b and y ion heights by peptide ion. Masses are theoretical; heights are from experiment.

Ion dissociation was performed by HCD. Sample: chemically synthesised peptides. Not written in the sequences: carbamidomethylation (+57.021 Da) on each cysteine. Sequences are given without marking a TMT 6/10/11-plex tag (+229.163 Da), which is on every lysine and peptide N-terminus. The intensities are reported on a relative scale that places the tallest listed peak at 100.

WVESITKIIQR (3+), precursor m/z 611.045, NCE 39
175.119 ... 83 y1
303.178 ... 13 y2
416.250 ... 70 b1
443.805 ... 4 y5^2+
494.329 ... 10 y6^2+
515.318 ... 38 b2
529.346 ... 16 y4
550.871 ... 6 y7^2+
594.387 ... 33 y8^2+
644.361 ... 46 b3
651.895 ... 98 b7^2+
658.909 ... 26 y9^2+
708.437 ... 100 b8^2+
731.393 ... 56 b4
764.979 ... 20 b9^2+
829.008 ... 32 b10^2+
844.477 ... 18 b5
886.604 ... 9 y5
945.524 ... 10 b6
987.651 ... 20 y6
1100.735 ... 7 y7
1187.767 ... 23 y8
1316.810 ... 26 y9
1415.866 ... 19 b8

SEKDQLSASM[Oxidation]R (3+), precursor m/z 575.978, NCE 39
175.119 ... 24 y1
317.202 ... 5 b1
402.255 ... 3 b3^2+
409.186 ... 1 y3
446.245 ... 6 b2
459.768 ... 100 b4^2+
523.798 ... 29 b5^2+
567.255 ... 3 y5
580.340 ... 25 b6^2+
623.856 ... 26 b7^2+
640.845 ... 2 y9^2+
659.374 ... 21 b8^2+
702.890 ... 25 b9^2+
776.408 ... 5 b10^2+
808.398 ... 5 y7

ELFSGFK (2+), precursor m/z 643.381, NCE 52
359.213 ... 100 b1
376.276 ... 15 y1
464.279 ... 3 y6^2+
472.297 ... 22 b2
523.344 ... 2 y2
580.366 ... 4 y3
619.365 ... 7 b3
667.398 ... 2 y4
706.397 ... 2 b4
763.419 ... 2 b5
814.466 ... 1 y5

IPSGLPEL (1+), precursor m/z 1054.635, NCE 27
343.254 ... 68 b1
358.197 ... 45 y3
440.307 ... 2 b2
471.281 ... 1 y4
527.339 ... 7 b3
584.361 ... 14 b4
697.445 ... 100 b5
712.388 ... 79 y7
794.497 ... 2 b6
923.540 ... 9 b7